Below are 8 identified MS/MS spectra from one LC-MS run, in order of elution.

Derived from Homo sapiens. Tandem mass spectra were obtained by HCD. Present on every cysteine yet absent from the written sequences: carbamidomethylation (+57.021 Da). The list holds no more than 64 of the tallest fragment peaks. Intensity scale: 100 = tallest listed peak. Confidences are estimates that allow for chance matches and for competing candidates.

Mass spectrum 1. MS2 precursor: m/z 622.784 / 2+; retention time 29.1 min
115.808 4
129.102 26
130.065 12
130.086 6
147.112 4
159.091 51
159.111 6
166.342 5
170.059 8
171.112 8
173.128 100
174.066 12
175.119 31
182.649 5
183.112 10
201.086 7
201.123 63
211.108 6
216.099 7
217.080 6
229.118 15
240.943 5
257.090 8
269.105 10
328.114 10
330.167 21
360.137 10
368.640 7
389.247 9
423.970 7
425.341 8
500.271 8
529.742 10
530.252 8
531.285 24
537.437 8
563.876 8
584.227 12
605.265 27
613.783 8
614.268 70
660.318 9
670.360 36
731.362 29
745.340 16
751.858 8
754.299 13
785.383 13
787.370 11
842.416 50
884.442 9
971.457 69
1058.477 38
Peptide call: WSEGN(+0.98)GSHTIR
Assignment confidence: very high, 99%
Other candidates: none found
Backbone bonds with an ion: 7 of 10
From protein: Staphylococcal nuclease domain-containing protein 1 (SND1, Q7KZF4)
Matched peaks:
| m/z | ion |
|---|---|
| 614.268 | precursor-NH3++ |
| 971.457 | y9 |
| 159.091 | imm(W) |
| 842.416 | y8 |
| 1058.477 | y10 |
| 670.360 | y6 |
| 175.119 | y1 |
| 785.383 | y7 |
| 529.742 | y10++ |
| 389.247 | y3 |
| 613.783 | precursor-H2O++ |

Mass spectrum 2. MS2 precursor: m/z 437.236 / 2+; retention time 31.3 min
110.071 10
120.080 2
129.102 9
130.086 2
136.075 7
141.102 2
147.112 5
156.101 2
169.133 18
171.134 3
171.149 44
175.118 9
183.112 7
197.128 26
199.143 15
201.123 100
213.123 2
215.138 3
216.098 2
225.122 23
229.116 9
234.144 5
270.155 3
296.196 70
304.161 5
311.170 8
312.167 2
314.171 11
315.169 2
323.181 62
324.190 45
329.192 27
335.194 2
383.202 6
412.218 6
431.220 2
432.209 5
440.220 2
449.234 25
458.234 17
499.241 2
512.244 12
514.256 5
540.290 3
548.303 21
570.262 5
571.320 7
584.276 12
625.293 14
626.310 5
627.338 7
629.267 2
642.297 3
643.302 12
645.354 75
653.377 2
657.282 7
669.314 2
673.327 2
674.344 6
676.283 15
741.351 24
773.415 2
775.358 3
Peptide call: DLPVNTSK
Assignment confidence: very high, 99%
Other candidates: none found
Backbone bonds with an ion: 6 of 7
From protein: Protein LYRIC (MTDH, Q86UE4)
Matched peaks:
| m/z | ion |
|---|---|
| 201.123 | a2 |
| 645.354 | y6 |
| 323.181 | y6++ |
| 197.128 | internal-PV |
| 449.234 | y4 |
| 225.122 | y4++ |
| 548.303 | y5 |
| 169.133 | internal-PV-CO |
| 314.171 | y6-H2O++ |
| 229.116 | b2 |
| 129.102 | y1-H2O |
| 311.170 | internal-PVN |
| 627.338 | y6-H2O |
| 412.218 | internal-PVNT |
| 234.144 | y2 |
| 432.209 | y4-NH3 |
| 147.112 | y1 |
| 216.098 | internal-NT |
| 335.194 | y3 |
| 130.086 | y1-NH3 |
| 431.220 | y4-H2O |

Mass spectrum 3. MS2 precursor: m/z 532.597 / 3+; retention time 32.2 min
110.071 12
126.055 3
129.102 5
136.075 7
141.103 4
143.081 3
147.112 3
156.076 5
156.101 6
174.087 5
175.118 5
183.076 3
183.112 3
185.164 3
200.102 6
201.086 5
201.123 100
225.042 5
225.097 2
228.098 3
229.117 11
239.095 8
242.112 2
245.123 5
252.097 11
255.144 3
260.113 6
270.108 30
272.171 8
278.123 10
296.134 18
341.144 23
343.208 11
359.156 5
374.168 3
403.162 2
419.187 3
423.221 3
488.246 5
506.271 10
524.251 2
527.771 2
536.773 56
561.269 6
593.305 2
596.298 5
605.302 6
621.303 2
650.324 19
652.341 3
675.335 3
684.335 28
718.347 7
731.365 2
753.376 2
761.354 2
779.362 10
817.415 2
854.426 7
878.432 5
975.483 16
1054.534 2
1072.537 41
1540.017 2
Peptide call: DIASHPPVEGSYAPR
Assignment confidence: very high, 99%
Other candidates: none found
Backbone bonds with an ion: 12 of 14
From protein: Staphylococcal nuclease domain-containing protein 1 (SND1, Q7KZF4)
Matched peaks:
| m/z | ion |
|---|---|
| 201.123 | a2 |
| 536.773 | y10++ |
| 1072.537 | y10 |
| 684.335 | y13++ |
| 650.324 | y6 |
| 296.134 | internal-ASH |
| 975.483 | y9 |
| 110.071 | imm(H) |
| 229.117 | b2 |
| 343.208 | y3 |
| 506.271 | y4 |
| 779.362 | y7 |
| 278.123 | internal-ASH-H2O |
| 272.171 | y2 |
| 136.075 | imm(Y) |
| 718.347 | b7 |
| 605.302 | y11++ |
| 245.123 | y4-NH3++ |
| 488.246 | y9++ |
| 878.432 | y8 |
| 175.118 | y1 |
| 596.298 | y11-H2O++ |
| 423.221 | internal-PPVE |
| 675.335 | y13-H2O++ |
| 419.187 | internal-SYAP |
| 255.144 | y2-NH3 |
| 1054.534 | y10-H2O |
| 761.354 | y7-H2O |
| 593.305 | y5 |
| 817.415 | b8 |
| 527.771 | y10-H2O++ |
| 621.303 | b6 |
| 225.097 | internal-SH |

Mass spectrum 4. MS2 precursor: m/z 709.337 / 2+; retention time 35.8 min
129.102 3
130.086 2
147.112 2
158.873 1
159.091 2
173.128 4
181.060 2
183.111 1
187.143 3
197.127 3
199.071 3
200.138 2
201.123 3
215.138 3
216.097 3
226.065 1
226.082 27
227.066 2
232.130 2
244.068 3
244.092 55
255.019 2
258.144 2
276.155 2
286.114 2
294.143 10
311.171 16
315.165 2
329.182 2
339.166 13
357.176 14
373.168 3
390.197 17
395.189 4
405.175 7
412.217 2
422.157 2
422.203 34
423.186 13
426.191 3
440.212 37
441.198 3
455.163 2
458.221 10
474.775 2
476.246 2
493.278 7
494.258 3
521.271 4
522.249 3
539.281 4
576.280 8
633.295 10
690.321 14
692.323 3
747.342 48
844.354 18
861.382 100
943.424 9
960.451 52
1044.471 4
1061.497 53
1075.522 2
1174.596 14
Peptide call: ENLTVNGGGWNEK
Assignment confidence: very high, 99%
Other candidates: none found
Backbone bonds with an ion: 11 of 12
From protein: Protein LYRIC (MTDH, Q86UE4)
Matched peaks:
| m/z | ion |
|---|---|
| 861.382 | y8 |
| 244.092 | b2 |
| 1061.497 | y10 |
| 960.451 | y9 |
| 747.342 | y7 |
| 440.212 | b4-H2O |
| 226.082 | b2-H2O |
| 844.354 | y8-NH3 |
| 390.197 | y3 |
| 690.321 | y6 |
| 357.176 | b3 |
| 339.166 | b3-H2O |
| 458.221 | b4 |
| 633.295 | y5 |
| 943.424 | y9-NH3 |
| 576.280 | y4 |
| 539.281 | b5-H2O |
| 1044.471 | y10-NH3 |
| 173.128 | internal-TV-CO |
| 215.138 | internal-LT |
| 522.249 | y10-H2O++ |
| 201.123 | internal-TV |
| 216.097 | a2 |
| 373.168 | y3-NH3 |
| 129.102 | y1-H2O |
| 197.127 | internal-LT-H2O |
| 441.198 | b4-NH3 |
| 187.143 | internal-LT-CO |
| 147.112 | y1 |
| 329.182 | a3 |
| 276.155 | y2 |
| 227.066 | b2-NH3 |
| 315.165 | internal-TVN |
| 258.144 | y2-H2O |
| 286.114 | internal-NGGG |
| 130.086 | y1-NH3 |
| 159.091 | imm(W) |
| 183.111 | internal-TV-H2O |

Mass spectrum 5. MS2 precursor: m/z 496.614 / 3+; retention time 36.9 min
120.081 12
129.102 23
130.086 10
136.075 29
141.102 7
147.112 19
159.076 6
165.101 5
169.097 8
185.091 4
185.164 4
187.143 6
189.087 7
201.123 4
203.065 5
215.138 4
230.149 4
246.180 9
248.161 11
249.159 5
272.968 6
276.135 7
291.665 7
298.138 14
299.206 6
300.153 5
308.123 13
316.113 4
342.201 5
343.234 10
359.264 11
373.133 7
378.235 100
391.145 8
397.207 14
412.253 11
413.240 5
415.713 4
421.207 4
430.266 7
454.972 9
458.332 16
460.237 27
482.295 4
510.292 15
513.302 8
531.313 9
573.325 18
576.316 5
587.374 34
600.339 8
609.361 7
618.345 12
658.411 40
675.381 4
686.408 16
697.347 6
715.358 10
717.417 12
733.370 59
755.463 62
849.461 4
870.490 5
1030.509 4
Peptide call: KTISTSDPAEVLVK
Assignment confidence: very high, 99%
Other candidates: none found
Backbone bonds with an ion: 12 of 13
From protein: Protein LYRIC (MTDH, Q86UE4)
Matched peaks:
| m/z | ion |
|---|---|
| 378.235 | y7++ |
| 755.463 | y7 |
| 733.370 | b7 |
| 658.411 | y6 |
| 587.374 | y5 |
| 129.102 | y1-H2O |
| 147.112 | y1 |
| 458.332 | y4 |
| 510.292 | internal-PAEVL |
| 397.207 | internal-PAEV |
| 298.138 | internal-PAE |
| 618.345 | b6 |
| 412.253 | b4-H2O |
| 359.264 | y3 |
| 343.234 | b3 |
| 130.086 | y1-NH3 |
| 715.358 | b7-H2O |
| 246.180 | y2 |
| 531.313 | b5 |
| 600.339 | b6-H2O |
| 513.302 | b5-H2O |
| 169.097 | internal-PA |
| 391.145 | internal-STSD |
| 609.361 | internal-PAEVLV |
| 189.087 | internal-ST |
| 430.266 | b4 |
| 141.102 | internal-PA-CO |
| 187.143 | internal-TI-CO |
| 413.240 | b4-NH3 |
| 203.065 | internal-SD |
| 870.490 | y8 |
| 342.201 | internal-EVL |
| 300.153 | internal-AEV |
| 230.149 | b2 |
| 215.138 | internal-TI |
| 415.713 | b8++ |
| 1030.509 | b10 |
| 201.123 | internal-IS |

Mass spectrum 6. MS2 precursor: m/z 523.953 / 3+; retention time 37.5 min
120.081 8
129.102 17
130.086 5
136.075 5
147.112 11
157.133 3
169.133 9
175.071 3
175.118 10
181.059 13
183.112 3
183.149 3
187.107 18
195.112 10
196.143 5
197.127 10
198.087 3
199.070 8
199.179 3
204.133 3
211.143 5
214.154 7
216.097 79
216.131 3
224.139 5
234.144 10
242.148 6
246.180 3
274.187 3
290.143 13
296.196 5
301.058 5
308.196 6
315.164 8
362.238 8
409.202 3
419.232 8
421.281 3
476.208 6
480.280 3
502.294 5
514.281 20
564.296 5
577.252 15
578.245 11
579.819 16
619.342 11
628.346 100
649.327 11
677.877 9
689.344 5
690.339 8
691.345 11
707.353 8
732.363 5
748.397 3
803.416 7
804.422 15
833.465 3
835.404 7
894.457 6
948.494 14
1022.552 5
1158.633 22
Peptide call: SQVPPILQETDKSK
Assignment confidence: very high, 99%
Other candidates: none found
Backbone bonds with an ion: 9 of 13
From protein: Protein LYRIC (MTDH, Q86UE4)
Matched peaks:
| m/z | ion |
|---|---|
| 628.346 | y11++ |
| 216.097 | b2 |
| 1158.633 | y10 |
| 129.102 | y1-H2O |
| 579.819 | y10++ |
| 948.494 | y8 |
| 147.112 | y1 |
| 619.342 | y11-H2O++ |
| 234.144 | y2 |
| 197.127 | internal-VP |
| 195.112 | internal-PP |
| 169.133 | internal-VP-CO |
| 677.877 | y12++ |
| 419.232 | y11+++ |
| 315.164 | b3 |
| 199.070 | b2-NH3 |
| 362.238 | y3 |
| 707.353 | y6 |
| 214.154 | internal-LQ-CO |
| 835.404 | y7 |
| 308.196 | internal-PPI |
| 242.148 | internal-LQ |
| 130.086 | y1-NH3 |
| 689.344 | y6-H2O |
| 211.143 | internal-PI |
| 216.131 | y2-H2O |
| 409.202 | y7-H2O++ |
| 183.149 | internal-PI-CO |
| 421.281 | internal-PPIL |
| 198.087 | b2-H2O |

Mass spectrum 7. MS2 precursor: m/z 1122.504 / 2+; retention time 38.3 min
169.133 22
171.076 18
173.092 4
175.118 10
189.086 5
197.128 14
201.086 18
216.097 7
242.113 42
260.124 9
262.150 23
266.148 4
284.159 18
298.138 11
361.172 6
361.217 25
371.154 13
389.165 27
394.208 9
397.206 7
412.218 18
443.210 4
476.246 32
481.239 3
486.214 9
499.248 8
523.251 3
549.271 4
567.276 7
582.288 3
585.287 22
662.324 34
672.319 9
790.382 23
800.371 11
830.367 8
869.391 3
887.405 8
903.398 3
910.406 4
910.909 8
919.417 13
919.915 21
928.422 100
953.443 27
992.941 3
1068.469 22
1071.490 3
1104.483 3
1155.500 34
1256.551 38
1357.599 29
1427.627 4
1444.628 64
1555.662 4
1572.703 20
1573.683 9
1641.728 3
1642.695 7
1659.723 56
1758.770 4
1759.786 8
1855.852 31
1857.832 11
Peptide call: STAEPVSQSTTSDYQWDVSR
Assignment confidence: very high, 99%
Other candidates: none found
Backbone bonds with an ion: 18 of 19
From protein: Protein LYRIC (MTDH, Q86UE4)
Matched peaks:
| m/z | ion |
|---|---|
| 928.422 | y16++ |
| 1444.628 | y12 |
| 1659.723 | y14 |
| 242.113 | b3-H2O |
| 1256.551 | y10 |
| 662.324 | y5 |
| 1155.500 | y9 |
| 476.246 | y4 |
| 1855.852 | y16 |
| 1357.599 | y11 |
| 389.165 | b4 |
| 953.443 | y7 |
| 361.217 | y3 |
| 790.382 | y6 |
| 262.150 | y2 |
| 169.133 | internal-PV-CO |
| 585.287 | b6 |
| 1068.469 | y8 |
| 919.915 | y16-NH3++ |
| 1572.703 | y13 |
| 412.218 | internal-PVSQ |
| 284.159 | internal-PVS |
| 201.086 | internal-AE |
| 171.076 | b2-H2O |
| 197.128 | internal-PV |
| 919.417 | y16-H2O++ |
| 371.154 | b4-H2O |
| 298.138 | internal-AEP |
| 800.371 | b8 |
| 175.118 | y1 |
| 672.319 | b7 |
| 260.124 | b3 |
| 486.214 | b5 |
| 499.248 | internal-PVSQS |
| 887.405 | b9 |
| 830.367 | y14++ |
| 1759.786 | y15 13C |
| 216.097 | internal-SQ |
| 567.276 | b6-H2O |
| 1642.695 | y14-NH3 |
| 397.206 | internal-AEPV |
| 361.172 | a4 |
| 189.086 | b2 |
| 266.148 | internal-PVS-H2O |
| 1555.662 | y13-NH3 |
| 1758.770 | y15 |
| 173.092 | internal-TA |
| 1071.490 | b11-H2O |
| 869.391 | b9-H2O |
| 992.941 | y17++ |

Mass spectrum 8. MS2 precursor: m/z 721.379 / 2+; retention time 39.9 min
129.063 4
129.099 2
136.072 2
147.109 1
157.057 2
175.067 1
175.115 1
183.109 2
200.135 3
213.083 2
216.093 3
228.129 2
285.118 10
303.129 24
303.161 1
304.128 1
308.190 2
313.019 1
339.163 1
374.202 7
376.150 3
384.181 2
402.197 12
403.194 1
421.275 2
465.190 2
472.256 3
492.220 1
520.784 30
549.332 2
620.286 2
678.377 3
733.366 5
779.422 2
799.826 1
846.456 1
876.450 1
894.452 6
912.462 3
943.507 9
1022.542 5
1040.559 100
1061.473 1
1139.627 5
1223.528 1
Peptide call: SSQVPPILQETDK
Assignment confidence: very high, 99%
Other candidates: none found
Backbone bonds with an ion: 6 of 12
From protein: Protein LYRIC (MTDH, Q86UE4)
Matched peaks:
| m/z | ion |
|---|---|
| 1040.559 | y9 |
| 520.784 | y9++ |
| 303.129 | b3 |
| 402.197 | b4 |
| 285.118 | b3-H2O |
| 943.507 | y8 |
| 374.202 | a4 |
| 1139.627 | y10 |
| 733.366 | y6 |
| 1022.542 | y9-H2O |
| 678.377 | internal-PPILQE |
| 472.256 | y8++ |
| 620.286 | y5 |
| 846.456 | y7 |